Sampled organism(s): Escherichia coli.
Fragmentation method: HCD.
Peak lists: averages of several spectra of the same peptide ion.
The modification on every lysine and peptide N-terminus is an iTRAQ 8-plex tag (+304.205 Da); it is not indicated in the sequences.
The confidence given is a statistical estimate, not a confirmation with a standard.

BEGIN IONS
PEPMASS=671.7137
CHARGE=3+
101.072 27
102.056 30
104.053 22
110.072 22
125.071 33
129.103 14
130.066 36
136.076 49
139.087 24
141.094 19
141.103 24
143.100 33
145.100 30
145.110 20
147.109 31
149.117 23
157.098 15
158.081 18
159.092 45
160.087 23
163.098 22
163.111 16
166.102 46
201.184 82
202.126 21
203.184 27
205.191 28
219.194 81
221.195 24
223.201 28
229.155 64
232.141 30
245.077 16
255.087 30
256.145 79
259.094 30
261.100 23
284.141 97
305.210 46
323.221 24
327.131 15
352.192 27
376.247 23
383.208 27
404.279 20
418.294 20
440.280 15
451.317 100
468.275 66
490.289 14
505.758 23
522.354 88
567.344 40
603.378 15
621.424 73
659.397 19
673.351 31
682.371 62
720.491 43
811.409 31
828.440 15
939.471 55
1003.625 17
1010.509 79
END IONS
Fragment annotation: 451.317 y1 +K, 522.354 y2 +A, 621.424 y3 +V, 720.491 y4 +V, 1003.625 y6 +PW, 468.275 b1 +Y, 567.344 b2 +V, 682.371 b3 +D, 811.409 b4 +E, 939.471 b5 +Q, 1010.509 b6 +A, 440.280 a1, 383.208 internal PWV, 101.072 imm(Q), 102.056 imm(E), 136.076 imm(Y), 159.092 imm(W), 305.210 whole tag
Interpretation: YVDEQAPWVVAK, 0.99
PTMs: only the fixed ones
Elemental formula: C80[13C]14H145N21[15N]2O25
Calculated mass: 2012.1192 Da
Cleavages seen: 10 of 11
Species: Escherichia coli